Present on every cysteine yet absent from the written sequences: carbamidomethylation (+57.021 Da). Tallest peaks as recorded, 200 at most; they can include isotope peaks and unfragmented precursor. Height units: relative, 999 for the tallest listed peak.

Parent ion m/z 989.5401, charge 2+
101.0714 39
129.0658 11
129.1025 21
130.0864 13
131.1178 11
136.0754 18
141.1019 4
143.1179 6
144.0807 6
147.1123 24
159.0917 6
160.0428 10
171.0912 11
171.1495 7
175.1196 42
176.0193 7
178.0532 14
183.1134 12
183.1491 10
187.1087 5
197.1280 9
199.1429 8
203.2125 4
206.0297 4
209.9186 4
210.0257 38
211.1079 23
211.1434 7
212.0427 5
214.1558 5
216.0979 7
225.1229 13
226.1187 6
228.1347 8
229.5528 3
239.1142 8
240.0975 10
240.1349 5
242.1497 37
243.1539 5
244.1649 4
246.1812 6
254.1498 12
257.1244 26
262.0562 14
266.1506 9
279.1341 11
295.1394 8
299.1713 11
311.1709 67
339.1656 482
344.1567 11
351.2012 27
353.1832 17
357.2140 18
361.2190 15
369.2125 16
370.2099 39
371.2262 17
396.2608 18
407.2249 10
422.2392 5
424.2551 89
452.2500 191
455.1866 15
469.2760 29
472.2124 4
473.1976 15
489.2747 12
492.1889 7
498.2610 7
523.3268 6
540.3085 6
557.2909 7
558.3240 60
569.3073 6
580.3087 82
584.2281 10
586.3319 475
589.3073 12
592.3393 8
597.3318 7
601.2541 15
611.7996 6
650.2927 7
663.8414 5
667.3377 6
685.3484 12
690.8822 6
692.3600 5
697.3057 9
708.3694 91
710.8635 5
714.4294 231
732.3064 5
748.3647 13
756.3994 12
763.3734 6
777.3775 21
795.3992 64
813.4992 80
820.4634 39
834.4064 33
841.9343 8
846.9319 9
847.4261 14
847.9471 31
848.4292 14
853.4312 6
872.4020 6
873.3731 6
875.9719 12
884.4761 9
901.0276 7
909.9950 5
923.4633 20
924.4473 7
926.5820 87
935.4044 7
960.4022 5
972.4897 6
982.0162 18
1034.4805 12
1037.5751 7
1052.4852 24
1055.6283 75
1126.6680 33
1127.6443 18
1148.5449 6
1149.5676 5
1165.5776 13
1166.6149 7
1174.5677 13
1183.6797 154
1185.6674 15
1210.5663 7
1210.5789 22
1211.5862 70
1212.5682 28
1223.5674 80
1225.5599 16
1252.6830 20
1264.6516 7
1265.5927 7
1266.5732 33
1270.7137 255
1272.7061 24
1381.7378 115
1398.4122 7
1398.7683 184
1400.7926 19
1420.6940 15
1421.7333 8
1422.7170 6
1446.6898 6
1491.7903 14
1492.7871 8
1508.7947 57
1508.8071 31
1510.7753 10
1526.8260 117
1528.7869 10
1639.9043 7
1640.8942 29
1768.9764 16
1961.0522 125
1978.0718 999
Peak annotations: imm. Q = 101.0714, int(GA) = 129.0658, y1-H2O = 129.1025, y1-NH3 = 130.0864, y1 = 147.1123, a2 = 183.1134, int(SV) = 187.1087, b2 = 211.1079, int(QL-CO) = 214.1558, int(QS) = 216.0979, int(PGA) = 226.1187, int(VQ) = 228.1347, int(QL) = 242.1497, int(QL) isotope = 243.1539, y2 = 246.1812, int(QQ) = 257.1244, a3 = 311.1709, b3 = 339.1656, int(QQS) = 344.1567, int(QLQ) = 370.2099, a4 = 424.2551, b4 = 452.2500, int(VQLQ) = 469.2760, y6-H2O = 540.3085, y6 = 558.3240, b5 = 580.3087, y12^2+ = 592.3393, y14-H2O^2+ = 690.8822, b6 = 708.3694, y7 = 714.4294, b7-H2O = 777.3775, b7 = 795.3992, y8 = 813.4992, y16^2+ = 820.4634, b8-H2O = 834.4064, y17-NH3^2+ = 875.9719, y17^2+ = 884.4761, b9 = 923.4633, y9 = 926.5820, b10-H2O = 1034.4805, b10 = 1052.4852, y10 = 1055.6283, y11 = 1126.6680, b11-NH3 = 1148.5449, b11 = 1165.5776, y12 = 1183.6797, y13-H2O = 1252.6830, b12 = 1264.6516, y13 = 1270.7137, y14-NH3 = 1381.7378, y14 = 1398.7683, y15-H2O = 1508.8071, y15 = 1526.8260, y16 = 1639.9043, parent = 1978.0718
Assignment: [-17.0265]-QVQLQQSGAELVRPGASVK
Match confidence: confident, 99%
Modifications: cyclisation to pyroglutamate on the N-terminus
Precursor error: +0.7 ppm
Share of listed intensity explained: 67%
Observed mass: 1977.066 Da
Order taken from the database: Q1-V2, P14-S17

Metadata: Derived from Mus musculus. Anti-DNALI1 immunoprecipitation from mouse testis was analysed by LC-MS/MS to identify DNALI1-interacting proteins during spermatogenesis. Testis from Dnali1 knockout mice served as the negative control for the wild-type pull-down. Experimental condition: material: testis; genotype: Dnali1 knockout; treatment: anti-DNALI1 immunoprecipitation; extract: anti-DNALI1 immunoprecipitate; method: Orbitrap Fusion HCD DDA. Protein cleavage by trypsin. Fragment peaks have been charge-reduced to 1+ wherever their charge could be determined.